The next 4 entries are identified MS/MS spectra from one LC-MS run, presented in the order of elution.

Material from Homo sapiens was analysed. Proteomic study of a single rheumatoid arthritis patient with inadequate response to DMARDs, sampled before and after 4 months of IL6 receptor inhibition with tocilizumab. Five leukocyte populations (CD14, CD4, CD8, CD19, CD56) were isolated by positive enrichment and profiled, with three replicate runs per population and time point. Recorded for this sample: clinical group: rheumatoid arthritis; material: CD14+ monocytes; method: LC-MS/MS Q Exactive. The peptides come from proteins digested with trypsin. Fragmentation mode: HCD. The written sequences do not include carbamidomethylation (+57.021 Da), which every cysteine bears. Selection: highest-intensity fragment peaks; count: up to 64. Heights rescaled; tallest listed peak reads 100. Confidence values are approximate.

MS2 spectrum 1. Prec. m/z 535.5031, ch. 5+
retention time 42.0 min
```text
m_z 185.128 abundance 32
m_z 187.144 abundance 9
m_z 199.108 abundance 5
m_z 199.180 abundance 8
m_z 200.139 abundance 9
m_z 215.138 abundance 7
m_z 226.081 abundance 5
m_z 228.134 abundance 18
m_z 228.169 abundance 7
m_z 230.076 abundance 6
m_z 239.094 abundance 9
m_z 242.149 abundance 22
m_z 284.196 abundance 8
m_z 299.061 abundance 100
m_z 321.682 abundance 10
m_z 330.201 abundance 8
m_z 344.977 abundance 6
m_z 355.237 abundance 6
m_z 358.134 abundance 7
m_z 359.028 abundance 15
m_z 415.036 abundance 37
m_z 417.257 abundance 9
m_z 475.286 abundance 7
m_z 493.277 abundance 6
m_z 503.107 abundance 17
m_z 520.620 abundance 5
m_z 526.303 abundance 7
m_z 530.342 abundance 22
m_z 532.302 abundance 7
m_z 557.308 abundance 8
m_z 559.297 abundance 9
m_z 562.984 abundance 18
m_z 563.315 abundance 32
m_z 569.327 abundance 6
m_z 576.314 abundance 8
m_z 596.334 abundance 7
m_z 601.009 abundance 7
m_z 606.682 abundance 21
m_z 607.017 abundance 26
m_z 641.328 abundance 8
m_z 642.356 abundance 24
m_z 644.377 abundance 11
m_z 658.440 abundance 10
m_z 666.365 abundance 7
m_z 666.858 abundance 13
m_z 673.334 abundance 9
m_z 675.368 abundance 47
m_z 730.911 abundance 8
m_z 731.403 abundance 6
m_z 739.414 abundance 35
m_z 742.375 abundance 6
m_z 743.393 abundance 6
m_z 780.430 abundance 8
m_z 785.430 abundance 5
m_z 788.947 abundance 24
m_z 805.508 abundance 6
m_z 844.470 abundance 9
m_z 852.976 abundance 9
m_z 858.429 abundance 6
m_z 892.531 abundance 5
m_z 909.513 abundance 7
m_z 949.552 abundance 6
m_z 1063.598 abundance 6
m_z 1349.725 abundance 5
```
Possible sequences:
- ALVQNDTLLQVKGTGANGSFKLNRK isolated at M+1 - 0.90
Mods: none
Observed mass: 2672.479 Da (M+1 peak)
Stretches of unproven order: A1-L2, Q4-N5, G13-T14, G15-A16, N23-K25
Peak assignments:
```text
m_z 185.128 abundance 32 assignment b2
m_z 187.144 abundance 9 assignment int TL-CO
m_z 199.108 abundance 5 assignment unknown
m_z 199.180 abundance 8 assignment unknown
m_z 200.139 abundance 9 assignment int VQ-CO
m_z 215.138 abundance 7 assignment int TL
m_z 226.081 abundance 5 assignment unknown
m_z 228.134 abundance 18 assignment int VQ
m_z 228.169 abundance 7 assignment int VK
m_z 230.076 abundance 6 assignment int ND
m_z 239.094 abundance 9 assignment unknown
m_z 242.149 abundance 22 assignment int LQ
m_z 284.196 abundance 8 assignment b3
m_z 299.061 abundance 100 assignment unknown
m_z 321.682 abundance 10 assignment unknown
m_z 330.201 abundance 8 assignment unknown
m_z 344.977 abundance 6 assignment unknown
m_z 355.237 abundance 6 assignment unknown
m_z 358.134 abundance 7 assignment int QND
m_z 359.028 abundance 15 assignment unknown
m_z 415.036 abundance 37 assignment unknown
m_z 417.257 abundance 9 assignment y3
m_z 475.286 abundance 7 assignment y8 2+
m_z 493.277 abundance 6 assignment y14 3+
m_z 503.107 abundance 17 assignment unknown
m_z 520.620 abundance 5 assignment unknown
m_z 526.303 abundance 7 assignment b5
m_z 530.342 abundance 22 assignment y4
m_z 532.302 abundance 7 assignment y9 2+
m_z 557.308 abundance 8 assignment unknown
m_z 559.297 abundance 9 assignment unknown
m_z 562.984 abundance 18 assignment unknown
m_z 563.315 abundance 32 assignment unknown
m_z 569.327 abundance 6 assignment unknown
m_z 576.314 abundance 8 assignment unknown
m_z 596.334 abundance 7 assignment y11 2+
m_z 601.009 abundance 7 assignment unknown
m_z 606.682 abundance 21 assignment y17 3+
m_z 607.017 abundance 26 assignment y17 3+ M+1
m_z 641.328 abundance 8 assignment b6
m_z 642.356 abundance 24 assignment unknown
m_z 644.377 abundance 11 assignment y18 3+
m_z 658.440 abundance 10 assignment y5
m_z 666.365 abundance 7 assignment y13-H2O 2+
m_z 666.858 abundance 13 assignment y13-NH3 2+
m_z 673.334 abundance 9 assignment unknown
m_z 675.368 abundance 47 assignment y13 2+
m_z 730.911 abundance 8 assignment y14-NH3 2+
m_z 731.403 abundance 6 assignment unknown
m_z 739.414 abundance 35 assignment y14 2+
m_z 742.375 abundance 6 assignment b7
m_z 743.393 abundance 6 assignment unknown
m_z 780.430 abundance 8 assignment y15-NH3 2+
m_z 785.430 abundance 5 assignment unknown
m_z 788.947 abundance 24 assignment y15 2+
m_z 805.508 abundance 6 assignment y6
m_z 844.470 abundance 9 assignment y16-NH3 2+
m_z 852.976 abundance 9 assignment y16 2+
m_z 858.429 abundance 6 assignment unknown
m_z 892.531 abundance 5 assignment y7
m_z 909.513 abundance 7 assignment y17 2+
m_z 949.552 abundance 6 assignment y8
m_z 1063.598 abundance 6 assignment y9
m_z 1349.725 abundance 5 assignment y13
```

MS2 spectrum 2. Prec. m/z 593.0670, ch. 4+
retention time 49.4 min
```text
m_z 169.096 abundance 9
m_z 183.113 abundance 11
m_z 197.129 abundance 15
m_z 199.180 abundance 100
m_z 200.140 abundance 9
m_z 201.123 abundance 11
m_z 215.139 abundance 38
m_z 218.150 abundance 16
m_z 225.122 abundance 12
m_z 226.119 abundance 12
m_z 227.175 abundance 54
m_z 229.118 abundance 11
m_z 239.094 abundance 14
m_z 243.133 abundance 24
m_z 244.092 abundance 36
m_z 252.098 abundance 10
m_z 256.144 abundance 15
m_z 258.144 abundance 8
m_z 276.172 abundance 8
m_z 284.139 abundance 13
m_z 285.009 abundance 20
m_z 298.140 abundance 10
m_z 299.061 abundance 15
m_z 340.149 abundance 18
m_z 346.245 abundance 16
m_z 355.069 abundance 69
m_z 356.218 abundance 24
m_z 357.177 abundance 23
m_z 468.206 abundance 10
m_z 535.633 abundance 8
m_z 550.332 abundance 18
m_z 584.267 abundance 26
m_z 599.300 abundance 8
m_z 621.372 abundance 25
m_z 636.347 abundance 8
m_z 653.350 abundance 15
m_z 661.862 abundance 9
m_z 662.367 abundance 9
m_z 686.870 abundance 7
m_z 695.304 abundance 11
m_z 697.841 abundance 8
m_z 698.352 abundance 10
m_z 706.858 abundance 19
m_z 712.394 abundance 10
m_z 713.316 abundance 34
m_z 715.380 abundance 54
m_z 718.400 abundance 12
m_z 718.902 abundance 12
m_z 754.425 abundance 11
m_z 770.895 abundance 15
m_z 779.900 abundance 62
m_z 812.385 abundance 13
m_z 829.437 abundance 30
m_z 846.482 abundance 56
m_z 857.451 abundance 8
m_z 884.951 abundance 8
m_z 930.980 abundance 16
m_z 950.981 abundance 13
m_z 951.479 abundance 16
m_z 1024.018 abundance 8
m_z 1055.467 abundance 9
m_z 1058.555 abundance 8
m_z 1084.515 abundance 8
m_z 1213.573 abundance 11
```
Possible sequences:
- LLELDQVEGTGRPDPQAGFKAK - 0.99
Mods: none
Observed mass: 2368.239 Da
Stretches of unproven order: D5-Q6, G11-R12, P13-D14, P15-Q16, G18-F19, A21-K22
Peak assignments:
```text
m_z 169.096 abundance 9 assignment unknown
m_z 183.113 abundance 11 assignment unknown
m_z 197.129 abundance 15 assignment unknown
m_z 199.180 abundance 100 assignment a2
m_z 200.140 abundance 9 assignment y2-H2O
m_z 201.123 abundance 11 assignment y2-NH3
m_z 215.139 abundance 38 assignment int LE-CO
m_z 218.150 abundance 16 assignment y2
m_z 225.122 abundance 12 assignment int LE-H2O
m_z 226.119 abundance 12 assignment int PQ
m_z 227.175 abundance 54 assignment b2
m_z 229.118 abundance 11 assignment int LD
m_z 239.094 abundance 14 assignment unknown
m_z 243.133 abundance 24 assignment int LE
m_z 244.092 abundance 36 assignment int DQ
m_z 252.098 abundance 10 assignment unknown
m_z 256.144 abundance 15 assignment unknown
m_z 258.144 abundance 8 assignment unknown
m_z 276.172 abundance 8 assignment int FK
m_z 284.139 abundance 13 assignment unknown
m_z 285.009 abundance 20 assignment unknown
m_z 298.140 abundance 10 assignment unknown
m_z 299.061 abundance 15 assignment unknown
m_z 340.149 abundance 18 assignment unknown
m_z 346.245 abundance 16 assignment y3
m_z 355.069 abundance 69 assignment unknown
m_z 356.218 abundance 24 assignment b3
m_z 357.177 abundance 23 assignment int LDQ
m_z 468.206 abundance 10 assignment unknown
m_z 535.633 abundance 8 assignment unknown
m_z 550.332 abundance 18 assignment y5
m_z 584.267 abundance 26 assignment unknown
m_z 599.300 abundance 8 assignment unknown
m_z 621.372 abundance 25 assignment y6
m_z 636.347 abundance 8 assignment y12 2+
m_z 653.350 abundance 15 assignment unknown
m_z 661.862 abundance 9 assignment unknown
m_z 662.367 abundance 9 assignment unknown
m_z 686.870 abundance 7 assignment y13 2+
m_z 695.304 abundance 11 assignment unknown
m_z 697.841 abundance 8 assignment unknown
m_z 698.352 abundance 10 assignment unknown
m_z 706.858 abundance 19 assignment unknown
m_z 712.394 abundance 10 assignment b6
m_z 713.316 abundance 34 assignment unknown
m_z 715.380 abundance 54 assignment y14 2+
m_z 718.400 abundance 12 assignment unknown
m_z 718.902 abundance 12 assignment unknown
m_z 754.425 abundance 11 assignment unknown
m_z 770.895 abundance 15 assignment y15-H2O 2+
m_z 779.900 abundance 62 assignment y15 2+
m_z 812.385 abundance 13 assignment unknown
m_z 829.437 abundance 30 assignment y16 2+
m_z 846.482 abundance 56 assignment y8
m_z 857.451 abundance 8 assignment unknown
m_z 884.951 abundance 8 assignment y17-NH3 2+
m_z 930.980 abundance 16 assignment unknown
m_z 950.981 abundance 13 assignment y18 2+
m_z 951.479 abundance 16 assignment y18 2+ M+1
m_z 1024.018 abundance 8 assignment unknown
m_z 1055.467 abundance 9 assignment unknown
m_z 1058.555 abundance 8 assignment y10
m_z 1084.515 abundance 8 assignment unknown
m_z 1213.573 abundance 11 assignment unknown
```

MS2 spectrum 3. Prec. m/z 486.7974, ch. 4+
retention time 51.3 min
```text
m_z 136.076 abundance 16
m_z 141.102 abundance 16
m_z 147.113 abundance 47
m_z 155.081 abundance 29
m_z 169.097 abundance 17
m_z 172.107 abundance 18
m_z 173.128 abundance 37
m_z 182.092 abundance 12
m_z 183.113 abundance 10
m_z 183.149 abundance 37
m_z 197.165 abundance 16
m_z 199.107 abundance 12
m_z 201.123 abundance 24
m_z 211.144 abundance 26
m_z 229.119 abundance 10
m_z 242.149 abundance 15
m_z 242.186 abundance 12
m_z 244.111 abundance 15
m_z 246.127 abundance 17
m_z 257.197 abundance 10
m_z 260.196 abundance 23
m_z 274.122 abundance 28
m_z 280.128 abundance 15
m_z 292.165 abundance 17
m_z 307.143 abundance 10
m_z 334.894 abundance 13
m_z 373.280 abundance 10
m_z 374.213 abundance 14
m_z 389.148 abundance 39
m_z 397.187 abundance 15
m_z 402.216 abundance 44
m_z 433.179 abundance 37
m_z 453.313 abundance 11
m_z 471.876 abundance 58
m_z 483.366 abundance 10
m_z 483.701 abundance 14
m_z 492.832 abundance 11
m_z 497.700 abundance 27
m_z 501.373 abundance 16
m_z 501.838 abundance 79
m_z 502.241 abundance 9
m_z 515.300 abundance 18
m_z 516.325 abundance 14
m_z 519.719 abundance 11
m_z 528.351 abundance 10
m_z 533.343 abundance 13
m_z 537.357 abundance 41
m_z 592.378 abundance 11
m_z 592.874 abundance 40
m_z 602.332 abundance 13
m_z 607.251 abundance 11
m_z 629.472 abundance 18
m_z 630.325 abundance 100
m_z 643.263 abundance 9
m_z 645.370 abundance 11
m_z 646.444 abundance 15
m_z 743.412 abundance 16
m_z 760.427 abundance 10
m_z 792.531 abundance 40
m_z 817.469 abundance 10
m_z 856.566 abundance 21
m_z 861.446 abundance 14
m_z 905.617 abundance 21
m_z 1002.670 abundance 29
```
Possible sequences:
- KICLDLQAPLYKKIIK - 0.99
Mods: only the fixed ones
Observed mass: 1943.160 Da
Stretches of unproven order: K1-I2
Peak assignments:
```text
m_z 136.076 abundance 16 assignment Imm-Y
m_z 141.102 abundance 16 assignment int AP-CO
m_z 147.113 abundance 47 assignment y1
m_z 155.081 abundance 29 assignment unknown
m_z 169.097 abundance 17 assignment int AP
m_z 172.107 abundance 18 assignment unknown
m_z 173.128 abundance 37 assignment unknown
m_z 182.092 abundance 12 assignment unknown
m_z 183.113 abundance 10 assignment unknown
m_z 183.149 abundance 37 assignment int PL-CO
m_z 197.165 abundance 16 assignment unknown
m_z 199.107 abundance 12 assignment unknown
m_z 201.123 abundance 24 assignment int LD-CO
m_z 211.144 abundance 26 assignment int PL
m_z 229.119 abundance 10 assignment int LD
m_z 242.149 abundance 15 assignment int LQ
m_z 242.186 abundance 12 assignment b2
m_z 244.111 abundance 15 assignment unknown
m_z 246.127 abundance 17 assignment int IC-CO
m_z 257.197 abundance 10 assignment int KK
m_z 260.196 abundance 23 assignment y2
m_z 274.122 abundance 28 assignment int IC
m_z 280.128 abundance 15 assignment unknown
m_z 292.165 abundance 17 assignment int YK
m_z 307.143 abundance 10 assignment unknown
m_z 334.894 abundance 13 assignment y8 3+
m_z 373.280 abundance 10 assignment y3
m_z 374.213 abundance 14 assignment unknown
m_z 389.148 abundance 39 assignment int CLD
m_z 397.187 abundance 15 assignment unknown
m_z 402.216 abundance 44 assignment b3
m_z 433.179 abundance 37 assignment unknown
m_z 453.313 abundance 11 assignment y7 2+
m_z 471.876 abundance 58 assignment unknown
m_z 483.366 abundance 10 assignment y4-H2O
m_z 483.701 abundance 14 assignment unknown
m_z 492.832 abundance 11 assignment unknown
m_z 497.700 abundance 27 assignment unknown
m_z 501.373 abundance 16 assignment y4
m_z 501.838 abundance 79 assignment y8 2+
m_z 502.241 abundance 9 assignment unknown
m_z 515.300 abundance 18 assignment b4
m_z 516.325 abundance 14 assignment unknown
m_z 519.719 abundance 11 assignment unknown
m_z 528.351 abundance 10 assignment unknown
m_z 533.343 abundance 13 assignment int LYKK
m_z 537.357 abundance 41 assignment y9 2+
m_z 592.378 abundance 11 assignment unknown
m_z 592.874 abundance 40 assignment y10-NH3 2+
m_z 602.332 abundance 13 assignment a5
m_z 607.251 abundance 11 assignment unknown
m_z 629.472 abundance 18 assignment y5
m_z 630.325 abundance 100 assignment b5
m_z 643.263 abundance 9 assignment unknown
m_z 645.370 abundance 11 assignment unknown
m_z 646.444 abundance 15 assignment unknown
m_z 743.412 abundance 16 assignment b6
m_z 760.427 abundance 10 assignment unknown
m_z 792.531 abundance 40 assignment y6
m_z 817.469 abundance 10 assignment unknown
m_z 856.566 abundance 21 assignment unknown
m_z 861.446 abundance 14 assignment unknown
m_z 905.617 abundance 21 assignment y7
m_z 1002.670 abundance 29 assignment y8
```

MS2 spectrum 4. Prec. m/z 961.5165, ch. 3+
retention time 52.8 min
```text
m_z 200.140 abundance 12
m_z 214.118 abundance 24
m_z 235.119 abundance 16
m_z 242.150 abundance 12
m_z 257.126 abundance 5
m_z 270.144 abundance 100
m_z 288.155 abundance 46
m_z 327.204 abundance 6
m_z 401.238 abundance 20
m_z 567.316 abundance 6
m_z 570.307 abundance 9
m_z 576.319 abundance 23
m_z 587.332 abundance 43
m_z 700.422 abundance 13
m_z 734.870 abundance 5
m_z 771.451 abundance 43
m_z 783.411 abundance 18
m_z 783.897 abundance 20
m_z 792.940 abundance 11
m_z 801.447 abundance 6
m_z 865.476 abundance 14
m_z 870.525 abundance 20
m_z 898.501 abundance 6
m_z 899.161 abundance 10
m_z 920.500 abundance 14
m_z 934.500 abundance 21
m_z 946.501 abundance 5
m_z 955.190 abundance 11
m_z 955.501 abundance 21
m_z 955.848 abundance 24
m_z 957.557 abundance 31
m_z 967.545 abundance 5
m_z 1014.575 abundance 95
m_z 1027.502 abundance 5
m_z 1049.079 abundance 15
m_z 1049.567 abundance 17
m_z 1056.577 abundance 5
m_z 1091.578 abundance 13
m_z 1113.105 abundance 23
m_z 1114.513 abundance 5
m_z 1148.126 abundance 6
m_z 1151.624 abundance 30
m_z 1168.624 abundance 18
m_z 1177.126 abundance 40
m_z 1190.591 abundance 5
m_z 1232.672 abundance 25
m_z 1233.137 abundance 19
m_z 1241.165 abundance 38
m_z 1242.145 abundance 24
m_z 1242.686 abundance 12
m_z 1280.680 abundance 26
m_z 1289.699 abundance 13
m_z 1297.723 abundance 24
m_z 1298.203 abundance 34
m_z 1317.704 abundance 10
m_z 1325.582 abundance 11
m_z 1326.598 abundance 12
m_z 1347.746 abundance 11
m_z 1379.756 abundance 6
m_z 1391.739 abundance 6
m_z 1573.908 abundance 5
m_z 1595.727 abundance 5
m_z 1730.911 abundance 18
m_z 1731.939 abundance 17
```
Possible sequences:
- STVLQQQYNRVGKVEHGSVALPAIMR isolated at M+1 - 0.90
Mods: none
Observed mass: 2881.528 Da (M+1 peak)
Stretches of unproven order: S1-T2, N9-V11, G12-K13, P22-R26
Peak assignments:
```text
m_z 200.140 abundance 12 assignment unknown
m_z 214.118 abundance 24 assignment unknown
m_z 235.119 abundance 16 assignment unknown
m_z 242.150 abundance 12 assignment int LQ
m_z 257.126 abundance 5 assignment int QQ
m_z 270.144 abundance 100 assignment b3-H2O
m_z 288.155 abundance 46 assignment b3
m_z 327.204 abundance 6 assignment unknown
m_z 401.238 abundance 20 assignment b4
m_z 567.316 abundance 6 assignment y11-H2O 2+
m_z 570.307 abundance 9 assignment y5-NH3
m_z 576.319 abundance 23 assignment y11 2+
m_z 587.332 abundance 43 assignment y5
m_z 700.422 abundance 13 assignment y6
m_z 734.870 abundance 5 assignment unknown
m_z 771.451 abundance 43 assignment y7
m_z 783.411 abundance 18 assignment unknown
m_z 783.897 abundance 20 assignment unknown
m_z 792.940 abundance 11 assignment b14-NH3 2+
m_z 801.447 abundance 6 assignment b14 2+
m_z 865.476 abundance 14 assignment y23 3+
m_z 870.525 abundance 20 assignment y8
m_z 898.501 abundance 6 assignment y24 3+
m_z 899.161 abundance 10 assignment unknown
m_z 920.500 abundance 14 assignment unknown
m_z 934.500 abundance 21 assignment b16 2+
m_z 946.501 abundance 5 assignment unknown
m_z 955.190 abundance 11 assignment precursor-H2O 3+
m_z 955.501 abundance 21 assignment precursor-NH3 3+
m_z 955.848 abundance 24 assignment unknown
m_z 957.557 abundance 31 assignment y9
m_z 967.545 abundance 5 assignment y18 2+
m_z 1014.575 abundance 95 assignment y10
m_z 1027.502 abundance 5 assignment unknown
m_z 1049.079 abundance 15 assignment y19 2+
m_z 1049.567 abundance 17 assignment unknown
m_z 1056.577 abundance 5 assignment unknown
m_z 1091.578 abundance 13 assignment b20 2+
m_z 1113.105 abundance 23 assignment y20 2+
m_z 1114.513 abundance 5 assignment unknown
m_z 1148.126 abundance 6 assignment b21 2+
m_z 1151.624 abundance 30 assignment y11
m_z 1168.624 abundance 18 assignment y21-NH3 2+
m_z 1177.126 abundance 40 assignment y21 2+
m_z 1190.591 abundance 5 assignment unknown
m_z 1232.672 abundance 25 assignment y22-NH3 2+
m_z 1233.137 abundance 19 assignment unknown
m_z 1241.165 abundance 38 assignment y22 2+
m_z 1242.145 abundance 24 assignment unknown
m_z 1242.686 abundance 12 assignment unknown
m_z 1280.680 abundance 26 assignment y12
m_z 1289.699 abundance 13 assignment a11
m_z 1297.723 abundance 24 assignment y23 2+
m_z 1298.203 abundance 34 assignment unknown
m_z 1317.704 abundance 10 assignment b11
m_z 1325.582 abundance 11 assignment unknown
m_z 1326.598 abundance 12 assignment unknown
m_z 1347.746 abundance 11 assignment unknown
m_z 1379.756 abundance 6 assignment y13
m_z 1391.739 abundance 6 assignment unknown
m_z 1573.908 abundance 5 assignment unknown
m_z 1595.727 abundance 5 assignment unknown
m_z 1730.911 abundance 18 assignment b15
m_z 1731.939 abundance 17 assignment unknown
```